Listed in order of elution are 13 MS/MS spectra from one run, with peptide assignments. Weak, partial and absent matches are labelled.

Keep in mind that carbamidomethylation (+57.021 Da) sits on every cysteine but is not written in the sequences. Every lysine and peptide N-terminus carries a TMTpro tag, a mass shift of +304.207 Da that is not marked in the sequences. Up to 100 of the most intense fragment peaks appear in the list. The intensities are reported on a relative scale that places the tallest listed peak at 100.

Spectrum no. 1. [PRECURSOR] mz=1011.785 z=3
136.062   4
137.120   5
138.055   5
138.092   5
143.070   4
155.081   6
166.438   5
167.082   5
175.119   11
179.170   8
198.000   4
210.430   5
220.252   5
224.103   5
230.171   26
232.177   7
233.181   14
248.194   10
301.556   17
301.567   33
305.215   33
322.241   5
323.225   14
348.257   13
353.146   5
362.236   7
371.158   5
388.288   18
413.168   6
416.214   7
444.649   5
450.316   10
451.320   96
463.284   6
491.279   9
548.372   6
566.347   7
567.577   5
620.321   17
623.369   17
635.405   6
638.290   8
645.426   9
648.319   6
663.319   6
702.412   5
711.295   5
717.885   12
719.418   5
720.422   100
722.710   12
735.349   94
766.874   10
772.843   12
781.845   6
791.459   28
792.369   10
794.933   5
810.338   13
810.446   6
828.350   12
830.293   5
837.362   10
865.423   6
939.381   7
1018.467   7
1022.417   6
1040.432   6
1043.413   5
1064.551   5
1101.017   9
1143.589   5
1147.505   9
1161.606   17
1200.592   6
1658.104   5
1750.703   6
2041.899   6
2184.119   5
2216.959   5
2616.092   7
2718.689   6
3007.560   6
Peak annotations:
y1: 451.320
y2: 566.347
y3: 623.369
y4: 720.422
y5: 791.459
y8: 1064.551
y9: 1161.606
b1: 362.236
b2: 491.279
b3: 620.321
b4: 735.349
b5: 792.369
b7: 1018.467
b8: 1147.505
y4-H2O: 702.412
y9-H2O: 1143.589
y19-H3PO4(2+): 1101.017
b12-H3PO4(2+): 772.843
b13-H3PO4(2+): 837.362
a2: 463.284
int(GP): 155.081
int(PGSE): 371.158
int(GPEE): 413.168
tag ion: 305.215
Best candidate: GEEDGPEERS[+79.9663]GDETPGSEAPGDK, 0.80; or GEEDGPEERSGDET[+79.9663]PGSEAPGDK, 0.15
Same sequence; the site is what is uncertain.
Measured neutral mass: 3032.333 Da

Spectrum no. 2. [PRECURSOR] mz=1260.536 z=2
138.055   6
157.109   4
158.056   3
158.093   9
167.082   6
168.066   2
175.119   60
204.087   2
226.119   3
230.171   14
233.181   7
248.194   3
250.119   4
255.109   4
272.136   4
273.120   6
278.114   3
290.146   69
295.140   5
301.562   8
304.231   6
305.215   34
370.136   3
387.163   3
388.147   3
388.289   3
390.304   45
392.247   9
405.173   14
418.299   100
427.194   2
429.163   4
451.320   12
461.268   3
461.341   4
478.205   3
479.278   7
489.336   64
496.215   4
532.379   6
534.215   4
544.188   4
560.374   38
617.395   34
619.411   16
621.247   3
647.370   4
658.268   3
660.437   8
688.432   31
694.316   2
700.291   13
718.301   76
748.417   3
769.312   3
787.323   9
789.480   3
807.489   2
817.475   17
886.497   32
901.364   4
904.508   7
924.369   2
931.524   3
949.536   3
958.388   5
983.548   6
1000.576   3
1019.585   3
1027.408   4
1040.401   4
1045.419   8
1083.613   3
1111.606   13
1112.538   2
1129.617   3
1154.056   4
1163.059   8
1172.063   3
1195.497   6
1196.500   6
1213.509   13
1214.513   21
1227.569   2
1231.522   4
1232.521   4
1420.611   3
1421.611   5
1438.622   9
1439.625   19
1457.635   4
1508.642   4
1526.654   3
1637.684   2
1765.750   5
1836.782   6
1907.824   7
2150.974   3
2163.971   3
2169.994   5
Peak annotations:
y1: 175.119
y2: 290.146
y3: 405.173
y4: 534.215
y5: 621.247
y6: 718.301
b1: 418.299
b2: 489.336
b3: 560.374
b4: 617.395
b5: 688.432
b6: 817.475
y1-H2O: 157.109
y1-NH3: 158.093
y2-H2O: 272.136
y2-NH3: 273.120
y3-H2O: 387.163
y3-NH3: 388.147
y6-H2O: 700.291
y7-H3PO4: 787.323
y8-H3PO4: 901.364
y9-H3PO4: 958.388
y10-H3PO4: 1045.419
y12-H3PO4: 1213.509
y14-H3PO4: 1438.622
b7-H3PO4: 886.497
b8-H3PO4: 983.548
b9-H3PO4: 1111.606
a1: 390.304
a2: 461.341
a3: 532.379
a5: 660.437
a6: 789.480
int(PQ): 226.119
int(PASGN): 427.194
int(PSED): 429.163
int(PSEDD): 544.188
tag ion: 305.215
Best candidate: LAAGAES[+79.9663]PQPASGNS[+79.9663]PSEDDR, 0.99
Measured neutral mass: 2519.057 Da; Stretches of unproven order: S7-S15

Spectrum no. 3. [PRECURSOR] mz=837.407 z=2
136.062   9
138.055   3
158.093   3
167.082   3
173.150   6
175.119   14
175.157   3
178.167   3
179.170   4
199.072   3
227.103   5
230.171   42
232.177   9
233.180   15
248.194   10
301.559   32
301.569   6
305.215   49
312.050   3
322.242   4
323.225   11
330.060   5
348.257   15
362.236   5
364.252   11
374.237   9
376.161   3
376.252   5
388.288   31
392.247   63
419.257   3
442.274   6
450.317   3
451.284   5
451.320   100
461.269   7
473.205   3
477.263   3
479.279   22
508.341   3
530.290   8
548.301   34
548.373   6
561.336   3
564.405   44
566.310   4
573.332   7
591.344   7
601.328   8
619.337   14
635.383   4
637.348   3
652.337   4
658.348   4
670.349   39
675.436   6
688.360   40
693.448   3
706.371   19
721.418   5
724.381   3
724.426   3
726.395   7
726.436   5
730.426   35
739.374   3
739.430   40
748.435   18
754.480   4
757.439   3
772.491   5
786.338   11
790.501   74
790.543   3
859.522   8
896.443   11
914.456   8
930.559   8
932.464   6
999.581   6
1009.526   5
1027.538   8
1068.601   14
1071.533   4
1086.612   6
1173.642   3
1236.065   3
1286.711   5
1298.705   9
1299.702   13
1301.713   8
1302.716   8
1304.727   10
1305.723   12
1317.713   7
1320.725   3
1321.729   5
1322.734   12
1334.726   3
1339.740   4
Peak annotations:
y1: 451.320
y2: 564.405
y3: 693.448
y4: 790.501
b1: 392.247
b2: 479.279
y3-H2O: 675.436
y4-H2O: 772.491
y5-H3PO4: 859.522
y6-H3PO4: 930.559
b2-H2O: 461.269
b3-H3PO4: 548.301
b4-H3PO4: 619.337
b5-H3PO4: 786.338
a1: 364.252
a2: 451.284
tag ion: 305.215
Best candidate: SSS[+79.9663]AS[+79.9663]PELK, 0.98
Measured neutral mass: 1672.799 Da; Stretches of unproven order: S3-S5

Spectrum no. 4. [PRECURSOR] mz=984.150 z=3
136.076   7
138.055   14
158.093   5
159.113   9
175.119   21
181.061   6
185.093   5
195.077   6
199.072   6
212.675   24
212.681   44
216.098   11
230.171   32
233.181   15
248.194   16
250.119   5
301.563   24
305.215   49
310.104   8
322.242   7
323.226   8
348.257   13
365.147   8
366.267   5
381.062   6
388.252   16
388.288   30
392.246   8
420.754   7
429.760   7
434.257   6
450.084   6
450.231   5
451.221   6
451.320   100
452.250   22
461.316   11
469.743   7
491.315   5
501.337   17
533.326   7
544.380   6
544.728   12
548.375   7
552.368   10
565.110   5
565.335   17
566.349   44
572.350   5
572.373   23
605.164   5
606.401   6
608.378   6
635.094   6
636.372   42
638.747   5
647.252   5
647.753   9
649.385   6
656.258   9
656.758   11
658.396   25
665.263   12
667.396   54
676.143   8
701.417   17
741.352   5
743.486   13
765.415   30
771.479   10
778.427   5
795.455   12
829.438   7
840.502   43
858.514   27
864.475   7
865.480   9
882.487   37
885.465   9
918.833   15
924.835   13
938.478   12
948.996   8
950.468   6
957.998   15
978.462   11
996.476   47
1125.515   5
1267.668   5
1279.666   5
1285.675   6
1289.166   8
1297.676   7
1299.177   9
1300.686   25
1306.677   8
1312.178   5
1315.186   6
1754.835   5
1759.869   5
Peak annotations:
y1: 175.119
y4: 450.231
y6: 741.352
y9: 996.476
y10: 1125.515
y14(2+): 957.998
b1: 461.316
y1-NH3: 158.093
y14-H2O(2+): 948.996
b2-NH3: 572.350
b3-H3PO4: 658.396
b4-H3PO4: 771.479
b5-H3PO4: 938.478
b5-H3PO4(2+): 469.743
b9-H3PO4(2+): 864.475
b17-H3PO4(2+): 1289.166
immonium Y: 136.076
tag ion: 305.215
Best candidate: RQS[+79.9663]IS[+79.9663]PPYKEPSAYQSSTR, 0.85; or RQS[+79.9663]ISPPY[+79.9663]KEPSAYQSSTR, 0.05
Same sequence; the site is what is uncertain.
Measured neutral mass: 2949.428 Da; Stretches of unproven order: Q2-S5, P6-K9, P11-A13, Y14-Q15, S16-T18

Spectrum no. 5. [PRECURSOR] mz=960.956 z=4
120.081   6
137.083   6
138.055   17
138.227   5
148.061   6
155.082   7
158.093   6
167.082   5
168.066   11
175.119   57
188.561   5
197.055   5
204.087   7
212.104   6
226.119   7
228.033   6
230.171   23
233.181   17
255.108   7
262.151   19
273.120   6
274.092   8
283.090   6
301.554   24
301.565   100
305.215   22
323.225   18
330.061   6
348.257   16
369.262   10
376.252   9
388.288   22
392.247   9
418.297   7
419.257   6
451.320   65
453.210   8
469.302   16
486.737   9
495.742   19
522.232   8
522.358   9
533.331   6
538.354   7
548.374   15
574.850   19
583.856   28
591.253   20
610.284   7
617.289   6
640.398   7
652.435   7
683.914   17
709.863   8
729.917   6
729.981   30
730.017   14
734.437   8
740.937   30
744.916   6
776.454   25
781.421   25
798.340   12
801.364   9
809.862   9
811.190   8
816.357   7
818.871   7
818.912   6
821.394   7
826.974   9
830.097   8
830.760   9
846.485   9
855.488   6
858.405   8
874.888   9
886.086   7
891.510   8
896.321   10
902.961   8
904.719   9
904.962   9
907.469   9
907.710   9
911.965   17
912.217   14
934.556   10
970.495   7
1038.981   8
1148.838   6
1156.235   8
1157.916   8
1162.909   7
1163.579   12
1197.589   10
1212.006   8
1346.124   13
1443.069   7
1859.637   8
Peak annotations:
y1: 175.119
y3: 453.210
b1(2+): 369.262
b3(2+): 469.302
b5(2+): 533.331
b6(2+): 583.856
b7(2+): 640.398
b8(2+): 683.914
b9(2+): 740.937
b10(2+): 776.454
b11(2+): 826.974
b12(2+): 855.488
y1-NH3: 158.093
y2-NH3: 273.120
y4-H3PO4: 522.232
b6-H2O(2+): 574.850
b12-H2O(2+): 846.485
tag ion: 305.215
Best candidate: KAEGATLSNATGAVESTSQAGDRGSVS[+79.9663]S[+79.9663]YDR, 0.40; or KAEGATLSNATGAVESTSQAGDRGS[+79.9663]VSS[+79.9663]YDR, 0.15; or KAEGATLSNATGAVESTS[+79.9663]QAGDRGSVSS[+79.9663]YDR, 0.05; or KAEGATLSNATGAVES[+79.9663]TSQAGDRGSVSS[+79.9663]YDR, 0.05
Same sequence; the site is what is uncertain.
Measured neutral mass: 3839.795 Da

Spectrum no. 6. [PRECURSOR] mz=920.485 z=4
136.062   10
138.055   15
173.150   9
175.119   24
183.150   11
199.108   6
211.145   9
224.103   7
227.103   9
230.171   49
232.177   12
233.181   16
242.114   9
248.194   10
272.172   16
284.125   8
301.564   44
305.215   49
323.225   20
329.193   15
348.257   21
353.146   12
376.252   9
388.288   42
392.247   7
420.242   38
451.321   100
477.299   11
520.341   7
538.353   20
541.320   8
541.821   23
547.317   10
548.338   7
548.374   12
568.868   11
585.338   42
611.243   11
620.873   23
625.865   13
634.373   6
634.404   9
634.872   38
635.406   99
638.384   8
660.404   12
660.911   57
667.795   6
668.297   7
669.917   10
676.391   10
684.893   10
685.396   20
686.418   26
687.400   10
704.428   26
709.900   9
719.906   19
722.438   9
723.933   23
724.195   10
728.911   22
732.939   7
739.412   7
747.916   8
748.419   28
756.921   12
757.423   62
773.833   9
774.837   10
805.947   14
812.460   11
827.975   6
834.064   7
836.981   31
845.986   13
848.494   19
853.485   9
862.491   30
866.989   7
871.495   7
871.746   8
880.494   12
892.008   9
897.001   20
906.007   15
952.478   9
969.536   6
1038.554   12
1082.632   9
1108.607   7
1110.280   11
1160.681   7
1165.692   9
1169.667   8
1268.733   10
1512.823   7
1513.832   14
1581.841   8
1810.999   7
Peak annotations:
y1: 451.321
y2: 538.353
y3: 635.406
y7(2+): 709.900
b1: 420.242
b3(2+): 477.299
b4: 1082.632
b4(2+): 541.821
b5: 1169.667
b5(2+): 585.338
b6: 1268.733
b6(2+): 634.872
b7(2+): 685.396
b8(2+): 728.911
b9: 1513.832
b9(2+): 757.423
b10(2+): 805.947
b11(2+): 862.491
y2-H2O: 520.341
y4-H3PO4: 704.428
y5-H3PO4(2+): 568.868
y7-H3PO4(2+): 660.911
y9-H3PO4(2+): 732.939
y11-H3PO4(2+): 845.986
b6-H2O(2+): 625.865
b7-H2O(2+): 676.391
b8-H2O(2+): 719.906
b9-H2O(2+): 748.419
b11-H2O(2+): 853.485
b12-H3PO4(2+): 897.001
b15-H3PO4(2+): 1038.554
a1: 392.247
int(PL-CO): 183.150
int(PE-CO): 199.108
int(PL): 211.145
int(SGP-H2O): 224.103
int(PE): 227.103
int(SGP): 242.114
int(PEG): 284.125
tag ion: 305.215
Best candidate: DKTESVTSGPLS[+79.9663]PEGSPSKS[+79.9663]PSK, 0.85; or DKTESVTSGPLS[+79.9663]PEGSPS[+79.9663]KSPSK, 0.05
Same sequence; the site is what is uncertain.
Measured neutral mass: 3677.911 Da; Stretches of unproven order: K2-T3, S12-S16, P17-S20

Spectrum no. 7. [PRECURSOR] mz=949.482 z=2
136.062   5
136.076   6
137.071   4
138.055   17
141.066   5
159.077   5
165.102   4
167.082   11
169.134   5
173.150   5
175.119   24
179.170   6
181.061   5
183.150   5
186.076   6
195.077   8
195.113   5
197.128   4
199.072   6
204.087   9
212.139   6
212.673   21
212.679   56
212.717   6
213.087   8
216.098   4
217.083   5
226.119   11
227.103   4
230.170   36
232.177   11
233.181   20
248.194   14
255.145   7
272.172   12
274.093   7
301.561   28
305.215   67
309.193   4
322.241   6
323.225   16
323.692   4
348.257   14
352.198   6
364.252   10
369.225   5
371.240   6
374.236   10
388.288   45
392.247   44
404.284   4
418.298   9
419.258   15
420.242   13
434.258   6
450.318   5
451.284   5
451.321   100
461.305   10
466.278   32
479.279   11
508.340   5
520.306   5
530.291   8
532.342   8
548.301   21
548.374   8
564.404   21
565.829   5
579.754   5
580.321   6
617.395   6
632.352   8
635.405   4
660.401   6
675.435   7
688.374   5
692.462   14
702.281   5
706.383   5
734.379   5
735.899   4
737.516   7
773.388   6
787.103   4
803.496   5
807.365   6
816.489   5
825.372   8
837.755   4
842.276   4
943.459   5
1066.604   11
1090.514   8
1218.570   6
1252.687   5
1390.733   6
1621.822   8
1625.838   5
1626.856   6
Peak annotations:
y1: 451.321
y2: 564.404
y3: 692.462
y7: 1066.604
y8: 1252.687
b1: 392.247
b2: 479.279
y3-NH3: 675.435
y4-H2O: 803.496
b3-H3PO4: 548.301
b4-H3PO4: 734.379
a1: 364.252
a2: 451.284
tag ion: 305.215
Best candidate: SSS[+79.9663]WGSTEQLK, 0.98
Measured neutral mass: 1896.949 Da; Stretches of unproven order: G5-E8

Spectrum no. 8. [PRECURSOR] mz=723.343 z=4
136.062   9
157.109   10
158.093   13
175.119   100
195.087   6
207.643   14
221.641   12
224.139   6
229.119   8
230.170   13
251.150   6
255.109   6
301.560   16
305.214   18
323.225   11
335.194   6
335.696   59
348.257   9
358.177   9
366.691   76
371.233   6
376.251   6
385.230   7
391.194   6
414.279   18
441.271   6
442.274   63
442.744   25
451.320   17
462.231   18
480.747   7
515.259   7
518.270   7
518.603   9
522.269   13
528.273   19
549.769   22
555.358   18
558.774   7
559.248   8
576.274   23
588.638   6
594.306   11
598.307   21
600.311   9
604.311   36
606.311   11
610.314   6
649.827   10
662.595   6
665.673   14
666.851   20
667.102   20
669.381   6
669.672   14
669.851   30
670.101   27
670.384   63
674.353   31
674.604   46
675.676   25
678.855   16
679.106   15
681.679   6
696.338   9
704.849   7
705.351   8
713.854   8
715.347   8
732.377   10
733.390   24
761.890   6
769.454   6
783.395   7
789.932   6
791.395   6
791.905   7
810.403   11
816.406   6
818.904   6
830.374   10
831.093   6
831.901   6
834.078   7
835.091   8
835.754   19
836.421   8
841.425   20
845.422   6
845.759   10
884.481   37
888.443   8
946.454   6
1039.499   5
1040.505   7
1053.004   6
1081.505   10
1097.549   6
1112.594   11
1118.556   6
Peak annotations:
y1: 175.119
y3: 391.194
y4: 462.231
y5: 576.274
y6: 732.377
y6(2+): 366.691
y8(2+): 480.747
b1: 442.274
b1(2+): 221.641
b2: 555.358
b3: 670.384
b3(2+): 335.696
b4: 769.454
b4(2+): 385.230
b5: 884.481
b5(2+): 442.744
b7: 1112.594
y1-H2O: 157.109
y1-NH3: 158.093
y5-NH3: 559.248
y6-NH3: 715.347
y6-NH3(2+): 358.177
y7-NH3: 830.374
y9-H3PO4(2+): 515.259
y10-H3PO4(2+): 558.774
b10-H3PO4(2+): 733.390
b11-H3PO4(2+): 789.932
a1: 414.279
int(LD): 229.119
tag ion: 305.214
Best candidate: HLDVDLDRQS[+79.9663]LSS[+79.9663]IDRNASER, 0.80; or HLDVDLDRQS[+79.9663]LS[+79.9663]SIDRNASER, 0.15
Same sequence; the site is what is uncertain.
Measured neutral mass: 2889.343 Da

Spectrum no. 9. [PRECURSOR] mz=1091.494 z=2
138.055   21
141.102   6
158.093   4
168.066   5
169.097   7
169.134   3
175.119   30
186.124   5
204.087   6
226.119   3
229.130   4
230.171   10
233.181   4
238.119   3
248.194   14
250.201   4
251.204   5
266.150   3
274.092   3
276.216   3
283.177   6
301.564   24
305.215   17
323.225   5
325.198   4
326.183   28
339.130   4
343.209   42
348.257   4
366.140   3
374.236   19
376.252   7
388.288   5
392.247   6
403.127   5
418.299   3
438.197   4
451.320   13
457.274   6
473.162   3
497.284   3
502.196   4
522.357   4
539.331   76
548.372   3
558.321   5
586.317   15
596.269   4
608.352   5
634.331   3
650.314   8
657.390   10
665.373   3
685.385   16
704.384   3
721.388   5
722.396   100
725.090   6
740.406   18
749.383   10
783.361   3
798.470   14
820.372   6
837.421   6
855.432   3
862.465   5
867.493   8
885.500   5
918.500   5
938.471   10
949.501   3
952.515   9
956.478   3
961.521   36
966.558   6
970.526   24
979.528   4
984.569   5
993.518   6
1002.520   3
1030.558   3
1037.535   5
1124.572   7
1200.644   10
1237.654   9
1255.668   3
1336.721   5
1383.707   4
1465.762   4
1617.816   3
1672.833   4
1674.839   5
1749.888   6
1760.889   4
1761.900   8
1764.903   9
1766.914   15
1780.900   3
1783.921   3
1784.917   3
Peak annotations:
y1: 175.119
y3: 343.209
y5: 539.331
y8: 820.372
y1-NH3: 158.093
y2-NH3: 229.130
y3-H2O: 325.198
y3-NH3: 326.183
y6-H3PO4: 608.352
y7-H3PO4: 665.373
y8-H3PO4: 722.396
y9-H3PO4: 837.421
y10-H3PO4: 938.471
y11-H3PO4: 1037.535
y12-H3PO4: 1124.572
y13-H3PO4: 1237.654
y14-H3PO4: 1336.721
y15-H3PO4: 1465.762
b3-H3PO4: 650.314
b4-H3PO4: 749.383
b4-CH4SO: 783.361
b5-H3PO4: 862.465
b6-H3PO4: 949.501
int(PA-CO): 141.102
int(PA): 169.097
tag ion: 305.215
Best candidate: S[+79.9663]M[+15.9949]EVLSVTDGGS[+79.9663]PVPAR, 0.99
Measured neutral mass: 2180.973 Da; Stretches of unproven order: S1-D9, G10-S12, P13-V14, P15-A16

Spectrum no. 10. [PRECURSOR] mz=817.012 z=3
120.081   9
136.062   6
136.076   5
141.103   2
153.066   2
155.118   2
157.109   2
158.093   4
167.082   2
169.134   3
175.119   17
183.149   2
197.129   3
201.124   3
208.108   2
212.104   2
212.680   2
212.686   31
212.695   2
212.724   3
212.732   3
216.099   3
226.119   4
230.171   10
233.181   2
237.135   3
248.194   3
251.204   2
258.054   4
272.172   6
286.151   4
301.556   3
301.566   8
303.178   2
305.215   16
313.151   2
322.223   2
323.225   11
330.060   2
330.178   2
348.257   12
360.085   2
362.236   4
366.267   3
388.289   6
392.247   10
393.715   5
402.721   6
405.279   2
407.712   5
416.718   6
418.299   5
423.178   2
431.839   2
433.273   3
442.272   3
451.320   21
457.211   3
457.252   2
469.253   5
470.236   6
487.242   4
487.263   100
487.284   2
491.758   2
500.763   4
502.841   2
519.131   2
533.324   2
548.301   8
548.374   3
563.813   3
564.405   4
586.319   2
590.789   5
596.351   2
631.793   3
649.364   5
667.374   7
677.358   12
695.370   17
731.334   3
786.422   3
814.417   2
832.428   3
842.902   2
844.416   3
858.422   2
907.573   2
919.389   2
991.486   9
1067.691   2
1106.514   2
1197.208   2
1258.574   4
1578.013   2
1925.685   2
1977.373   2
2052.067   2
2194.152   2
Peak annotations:
y1: 175.119
y2: 303.178
y4: 487.263
y6: 731.334
y7: 844.416
y8: 991.486
y9: 1106.514
b1: 392.247
y1-H2O: 157.109
y1-NH3: 158.093
y2-NH3: 286.151
y4-H2O: 469.253
y4-NH3: 470.236
y8-H2O(2+): 487.242
b3-H3PO4: 548.301
b4-H3PO4: 695.370
b5-H3PO4: 832.428
b5-H3PO4(2+): 416.718
int(PSQ): 313.151
immonium F: 120.081
tag ion: 305.215
Best candidate: SSS[+79.9663]FHVS[+79.9663]M[+15.9949]DFLEDPSQR, 0.60; or SS[+79.9663]SFHVS[+79.9663]M[+15.9949]DFLEDPSQR, 0.35
Same sequence; the site is what is uncertain.
Measured neutral mass: 2448.014 Da

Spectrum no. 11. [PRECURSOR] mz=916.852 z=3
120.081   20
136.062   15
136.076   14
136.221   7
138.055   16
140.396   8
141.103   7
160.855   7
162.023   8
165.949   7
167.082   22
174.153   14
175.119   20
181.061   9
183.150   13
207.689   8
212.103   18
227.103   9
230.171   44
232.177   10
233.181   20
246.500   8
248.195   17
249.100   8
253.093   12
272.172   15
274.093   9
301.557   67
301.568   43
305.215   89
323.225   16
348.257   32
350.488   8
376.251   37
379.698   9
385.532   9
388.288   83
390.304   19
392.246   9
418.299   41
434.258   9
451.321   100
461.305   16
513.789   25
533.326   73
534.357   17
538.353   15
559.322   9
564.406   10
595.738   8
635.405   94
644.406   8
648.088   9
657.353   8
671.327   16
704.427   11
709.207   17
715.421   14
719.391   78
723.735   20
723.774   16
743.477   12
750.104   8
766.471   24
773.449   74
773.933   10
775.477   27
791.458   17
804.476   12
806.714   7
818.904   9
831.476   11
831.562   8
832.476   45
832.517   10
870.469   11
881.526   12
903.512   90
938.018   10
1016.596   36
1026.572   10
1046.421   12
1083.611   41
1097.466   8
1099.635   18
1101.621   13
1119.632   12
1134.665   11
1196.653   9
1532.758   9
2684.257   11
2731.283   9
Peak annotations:
y1: 451.321
y2: 538.353
y3: 635.405
b1: 418.299
b2: 533.326
b4: 719.391
b5: 832.476
b6: 903.512
b7: 1016.596
b9(2+): 775.477
y4-H3PO4: 704.427
y5-H3PO4: 791.458
y8-H3PO4: 1101.621
b8-H2O: 1099.635
b9-H2O(2+): 766.471
a1: 390.304
a5: 804.476
int(KPN): 644.406
int(KPNV): 743.477
tag ion: 305.215
Best candidate: LDGELAITKPNVSS[+79.9663]PSK, 0.90; or LDGELAITKPNVS[+79.9663]SPSK, 0.05
Same sequence; the site is what is uncertain.
Measured neutral mass: 2747.534 Da; Stretches of unproven order: G3-E4, T8-K9, P10-S14

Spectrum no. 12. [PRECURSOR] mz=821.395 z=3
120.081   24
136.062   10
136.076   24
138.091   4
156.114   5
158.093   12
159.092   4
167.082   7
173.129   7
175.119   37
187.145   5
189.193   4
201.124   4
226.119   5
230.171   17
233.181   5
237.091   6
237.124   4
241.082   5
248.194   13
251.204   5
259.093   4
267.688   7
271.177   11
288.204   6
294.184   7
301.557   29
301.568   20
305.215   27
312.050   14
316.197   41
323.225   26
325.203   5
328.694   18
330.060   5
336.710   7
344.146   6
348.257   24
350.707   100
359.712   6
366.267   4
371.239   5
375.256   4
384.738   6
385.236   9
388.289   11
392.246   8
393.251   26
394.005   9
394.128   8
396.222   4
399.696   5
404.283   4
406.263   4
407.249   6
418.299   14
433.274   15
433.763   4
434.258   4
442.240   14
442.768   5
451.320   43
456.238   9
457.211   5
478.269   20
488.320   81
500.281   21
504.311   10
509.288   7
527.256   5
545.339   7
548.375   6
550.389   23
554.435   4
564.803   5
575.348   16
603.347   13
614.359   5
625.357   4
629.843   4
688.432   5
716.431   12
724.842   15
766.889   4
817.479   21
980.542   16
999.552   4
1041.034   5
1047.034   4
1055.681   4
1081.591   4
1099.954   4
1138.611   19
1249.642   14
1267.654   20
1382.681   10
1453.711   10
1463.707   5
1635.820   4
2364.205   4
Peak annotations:
y1: 175.119
y2: 288.204
y4: 488.320
y5: 603.347
y6: 716.431
y7: 817.479
y8: 980.542
y9: 1081.591
y10: 1138.611
y11: 1267.654
y12: 1382.681
y13: 1453.711
y1-NH3: 158.093
y2-NH3: 271.177
y11-H2O: 1249.642
y15-H3PO4: 1635.820
b2-NH3: 545.339
b3-H3PO4(2+): 316.197
b4-H3PO4(2+): 399.696
b5-H3PO4(2+): 456.238
immonium Y: 136.076
tag ion: 305.215
Best candidate: RTS[+79.9663]S[+79.9663]IADEGTYTLDSILR, 0.95
Measured neutral mass: 2461.163 Da; Stretches of unproven order: R1-I5, S15-I16

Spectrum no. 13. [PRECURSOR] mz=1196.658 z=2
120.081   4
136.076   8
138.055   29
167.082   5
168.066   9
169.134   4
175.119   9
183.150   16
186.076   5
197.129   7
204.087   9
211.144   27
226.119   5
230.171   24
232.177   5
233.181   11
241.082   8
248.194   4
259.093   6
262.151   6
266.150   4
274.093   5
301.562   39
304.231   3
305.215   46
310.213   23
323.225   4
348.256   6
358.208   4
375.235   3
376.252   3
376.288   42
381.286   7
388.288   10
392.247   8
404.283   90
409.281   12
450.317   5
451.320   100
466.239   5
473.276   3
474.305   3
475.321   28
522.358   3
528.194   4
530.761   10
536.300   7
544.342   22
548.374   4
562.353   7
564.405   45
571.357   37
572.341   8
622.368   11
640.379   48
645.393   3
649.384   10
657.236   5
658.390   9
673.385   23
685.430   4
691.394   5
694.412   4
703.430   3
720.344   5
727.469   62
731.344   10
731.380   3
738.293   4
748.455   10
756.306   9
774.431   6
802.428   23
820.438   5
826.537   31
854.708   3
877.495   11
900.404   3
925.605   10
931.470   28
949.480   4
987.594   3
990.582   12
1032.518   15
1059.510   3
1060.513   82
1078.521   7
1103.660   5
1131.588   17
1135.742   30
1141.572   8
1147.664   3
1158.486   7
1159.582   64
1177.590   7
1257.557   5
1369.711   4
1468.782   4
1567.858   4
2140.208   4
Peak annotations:
y1: 451.320
y2: 564.405
y3: 727.469
y4: 826.537
y5: 925.605
y7: 1135.742
b1: 404.283
b2: 475.321
b5: 900.404
b7: 1158.486
b8: 1257.557
b3-H3PO4: 544.342
b4-H3PO4: 673.385
b5-H3PO4: 802.428
b6-H3PO4: 931.470
b7-H3PO4: 1060.513
b8-H3PO4: 1159.582
b10-H3PO4: 1369.711
b11-H3PO4: 1468.782
b12-H3PO4: 1567.858
a1: 376.288
p-H3PO4(2+): 1147.664
int(VP-CO): 169.134
int(PL-CO): 183.150
int(VP): 197.129
int(PL): 211.144
int(EE-H2O): 241.082
int(EE): 259.093
int(VPL): 310.213
int(VPLV): 409.281
int(PLVVY): 572.341
int(PLVVYL): 685.430
immonium Y: 136.076
tag ion: 305.215
Best candidate: VAS[+79.9663]EEEEVPLVVYLK, 0.90
Measured neutral mass: 2391.301 Da; Stretches of unproven order: S3-E5, P9-L10

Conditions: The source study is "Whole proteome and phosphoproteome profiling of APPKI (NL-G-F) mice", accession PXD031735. The sample originates from Mus musculus. Sample details: material: brain. Enzymatic digestion was performed using trypsin. The instrument in this experiment was Q Exactive HF; ions were fragmented by HCD.